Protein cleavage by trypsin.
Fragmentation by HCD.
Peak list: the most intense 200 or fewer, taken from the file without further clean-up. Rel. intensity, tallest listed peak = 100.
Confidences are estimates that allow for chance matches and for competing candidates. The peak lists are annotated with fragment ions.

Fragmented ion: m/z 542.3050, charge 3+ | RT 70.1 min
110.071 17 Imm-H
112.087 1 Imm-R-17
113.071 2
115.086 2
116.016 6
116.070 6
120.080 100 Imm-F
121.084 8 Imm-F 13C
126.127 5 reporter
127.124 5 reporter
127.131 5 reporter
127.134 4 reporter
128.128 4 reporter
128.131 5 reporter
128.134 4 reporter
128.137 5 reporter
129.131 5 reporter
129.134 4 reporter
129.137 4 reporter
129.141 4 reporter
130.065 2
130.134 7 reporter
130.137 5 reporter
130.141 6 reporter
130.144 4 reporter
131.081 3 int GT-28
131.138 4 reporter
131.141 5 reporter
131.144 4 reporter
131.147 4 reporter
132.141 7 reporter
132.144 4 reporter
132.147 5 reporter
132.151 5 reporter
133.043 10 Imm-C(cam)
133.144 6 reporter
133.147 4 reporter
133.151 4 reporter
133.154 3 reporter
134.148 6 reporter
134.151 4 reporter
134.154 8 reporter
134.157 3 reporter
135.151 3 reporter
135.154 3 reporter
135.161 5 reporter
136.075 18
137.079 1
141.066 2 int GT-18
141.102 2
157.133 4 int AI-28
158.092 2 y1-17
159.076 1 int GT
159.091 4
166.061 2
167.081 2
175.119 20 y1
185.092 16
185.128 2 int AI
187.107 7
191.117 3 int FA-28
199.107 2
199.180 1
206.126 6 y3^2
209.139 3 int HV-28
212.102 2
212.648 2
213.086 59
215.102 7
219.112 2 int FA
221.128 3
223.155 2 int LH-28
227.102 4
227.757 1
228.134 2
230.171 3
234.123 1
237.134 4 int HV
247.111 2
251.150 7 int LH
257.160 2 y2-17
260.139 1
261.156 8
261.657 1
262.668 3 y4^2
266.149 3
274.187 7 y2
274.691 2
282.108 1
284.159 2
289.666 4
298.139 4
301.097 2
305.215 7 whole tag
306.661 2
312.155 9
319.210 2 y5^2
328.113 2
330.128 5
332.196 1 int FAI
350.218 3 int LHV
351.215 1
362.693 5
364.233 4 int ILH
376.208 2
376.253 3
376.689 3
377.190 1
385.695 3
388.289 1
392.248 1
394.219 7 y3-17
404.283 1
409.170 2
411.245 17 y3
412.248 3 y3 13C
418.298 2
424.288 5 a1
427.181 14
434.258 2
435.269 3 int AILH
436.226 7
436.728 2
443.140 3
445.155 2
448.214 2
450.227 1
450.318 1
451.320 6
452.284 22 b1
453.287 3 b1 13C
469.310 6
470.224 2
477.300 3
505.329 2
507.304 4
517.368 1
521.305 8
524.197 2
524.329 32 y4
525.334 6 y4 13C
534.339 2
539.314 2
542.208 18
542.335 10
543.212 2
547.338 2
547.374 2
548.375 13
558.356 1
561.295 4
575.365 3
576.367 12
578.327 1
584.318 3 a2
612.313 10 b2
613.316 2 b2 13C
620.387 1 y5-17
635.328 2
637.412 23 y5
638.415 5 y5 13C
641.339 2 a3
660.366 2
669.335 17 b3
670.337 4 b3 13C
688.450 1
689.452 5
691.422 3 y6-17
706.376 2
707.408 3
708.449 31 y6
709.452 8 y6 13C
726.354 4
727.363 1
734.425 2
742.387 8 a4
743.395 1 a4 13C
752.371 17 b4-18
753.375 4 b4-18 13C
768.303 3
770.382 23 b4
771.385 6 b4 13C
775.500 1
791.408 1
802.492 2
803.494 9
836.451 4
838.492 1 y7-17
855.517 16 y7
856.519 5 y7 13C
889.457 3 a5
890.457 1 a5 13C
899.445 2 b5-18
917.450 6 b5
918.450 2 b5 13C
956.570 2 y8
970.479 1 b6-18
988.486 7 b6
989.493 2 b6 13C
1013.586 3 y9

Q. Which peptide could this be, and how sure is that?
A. [TMTpro]-FC[Carbamidomethyl]GTFAILHVR
Assignment confidence: confident, 99%
Next best: -